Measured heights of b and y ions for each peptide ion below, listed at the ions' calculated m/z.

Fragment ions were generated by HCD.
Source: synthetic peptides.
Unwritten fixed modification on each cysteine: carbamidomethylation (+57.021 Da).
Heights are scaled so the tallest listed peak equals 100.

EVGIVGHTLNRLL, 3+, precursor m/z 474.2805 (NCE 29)
132.102; 3 y(1),
229.118; 5 b(2),
286.140; 2 b(3),
401.287; 1 y(3),
433.764; 29 y(7) 2+,
462.275; 41 y(8) 2+,
511.809; 100 y(9) 2+,
515.330; 10 y(4),
568.351; 6 y(10) 2+,
596.862; 77 y(11) 2+,
628.414; 16 y(5),
646.396; 3 y(12) 2+,
729.462; 30 y(6),
866.521; 4 y(7),
923.542; 11 y(8),
1022.611; 3 y(9)

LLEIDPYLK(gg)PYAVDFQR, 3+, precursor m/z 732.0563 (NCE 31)
175.119; 8 y(1),
227.175; 29 b(2),
356.218; 18 b(3),
450.246; 12 y(3),
498.251; 10 y(8) 2+,
565.273; 10 y(4),
584.329; 3 b(5),
619.320; 13 y(9) 2+,
664.341; 11 y(5),
735.378; 17 y(6),
805.920; 21 y(12) 2+,
844.445; 6 b(7),
863.433; 4 y(13) 2+,
898.442; 10 y(7),
957.529; 4 b(8),
984.497; 4 y(15) 2+,
995.495; 100 y(8),
1237.632; 13 y(9),
1350.716; 4 y(10)

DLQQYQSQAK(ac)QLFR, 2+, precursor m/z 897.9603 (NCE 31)
175.119; 23 y(1),
229.118; 32 b(2),
322.187; 32 y(2),
357.177; 39 b(3),
435.271; 28 y(3),
485.235; 26 b(4),
563.330; 39 y(4),
648.299; 19 b(5),
733.436; 37 y(5),
776.357; 3 b(6),
804.473; 50 y(6),
863.389; 3 b(7),
932.531; 31 y(7),
991.448; 1 b(8),
1019.563; 100 y(8),
1062.485; 3 b(9),
1147.622; 85 y(9),
1310.685; 74 y(10),
1438.744; 35 y(11),
1566.802; 2 y(12)

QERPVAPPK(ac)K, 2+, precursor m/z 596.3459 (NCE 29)
147.113; 12 y(1),
317.218; 3 y(2),
341.188; 4 b(6) 2+,
389.714; 4 b(7) 2+,
414.210; 11 b(3),
414.271; 13 y(3),
511.324; 75 y(4),
523.293; 2 b(9) 2+,
582.361; 11 y(5),
610.331; 14 b(5),
681.368; 100 b(6),
778.421; 9 b(7),
1045.579; 16 b(9)

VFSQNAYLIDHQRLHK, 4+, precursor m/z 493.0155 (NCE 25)
147.113; 3 y(1),
247.144; 20 b(2),
387.228; 7 y(9) 3+,
409.741; 10 y(6) 2+,
441.582; 11 y(10) 3+,
462.235; 8 b(4),
467.254; 11 y(7) 2+,
523.796; 48 y(8) 2+,
545.962; 2 y(13) 3+,
574.973; 31 y(14) 3+,
576.278; 31 b(5),
580.338; 93 y(9) 2+,
608.316; 2 b(15) 3+,
623.995; 22 y(15) 3+,
647.315; 21 b(6),
661.870; 100 y(10) 2+,
697.389; 24 y(11) 2+,
754.410; 48 y(12) 2+,
818.439; 10 y(13) 2+,
861.955; 7 y(14) 2+

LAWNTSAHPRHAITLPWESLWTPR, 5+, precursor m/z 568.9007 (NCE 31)
175.119; 9 y(1),
185.128; 13 b(2),
272.172; 16 y(2),
280.153; 5 y(4) 2+,
336.695; 1 y(5) 2+,
371.208; 2 b(3),
373.219; 29 y(3),
485.925; 1 b(13) 3+,
519.608; 5 b(14) 3+,
557.302; 2 b(15) 3+,
559.299; 100 y(4),
569.639; 2 y(14) 3+,
586.298; 2 b(5),
636.323; 6 b(11) 2+,
642.840; 2 y(10) 2+,
671.842; 9 b(12) 2+,
672.383; 16 y(5),
694.694; 2 b(18) 3+,
723.389; 3 y(18) 3+,
728.384; 8 b(13) 2+,
759.415; 35 y(6),
761.399; 7 b(20) 3+,
778.908; 28 b(14) 2+,
835.450; 42 b(15) 2+,
881.426; 4 b(8),
883.976; 3 b(16) 2+,
888.457; 9 y(7),
889.459; 4 b(23) 3+,
977.016; 8 b(17) 2+,
1074.537; 1 y(8),
1171.589; 1 y(9)

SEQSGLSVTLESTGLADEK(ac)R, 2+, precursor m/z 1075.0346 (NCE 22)
175.119; 7 y(1),
345.140; 4 b(3),
345.224; 5 y(2),
432.173; 5 b(4),
474.267; 6 y(3),
489.194; 4 b(5),
574.283; 5 y(10) 2+,
589.294; 24 y(4),
602.278; 29 b(6),
660.331; 38 y(5),
689.310; 13 b(7),
773.415; 7 y(6),
788.378; 20 b(8),
830.437; 44 y(7),
889.426; 15 b(9),
902.968; 6 y(17) 2+,
931.484; 24 y(8),
966.997; 27 y(18) 2+,
1002.510; 13 b(10),
1018.516; 59 y(9),
1131.553; 19 b(11),
1147.559; 54 y(10),
1260.643; 34 y(11),
1361.691; 100 y(12),
1460.759; 24 y(13),
1547.791; 49 y(14),
1560.775; 7 b(16)

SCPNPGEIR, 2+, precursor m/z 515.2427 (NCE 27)
175.119; 1 y(1),
248.070; 37 b(2),
288.203; 4 y(2),
391.711; 49 y(7) 2+,
459.166; 1 b(4),
471.727; 4 y(8) 2+,
474.267; 1 y(4),
571.320; 29 y(5),
685.363; 4 y(6),
782.416; 100 y(7)

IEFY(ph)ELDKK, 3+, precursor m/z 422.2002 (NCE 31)
138.108; 3 y(2) 2+,
147.113; 63 y(1),
243.134; 40 b(2),
275.208; 100 y(2),
390.235; 42 y(3),
438.199; 29 y(6) 2+,
503.319; 31 y(4),
511.733; 68 y(7) 2+,
576.255; 3 y(8) 2+,
632.361; 46 y(5),
875.391; 56 y(6),
1022.459; 4 y(7)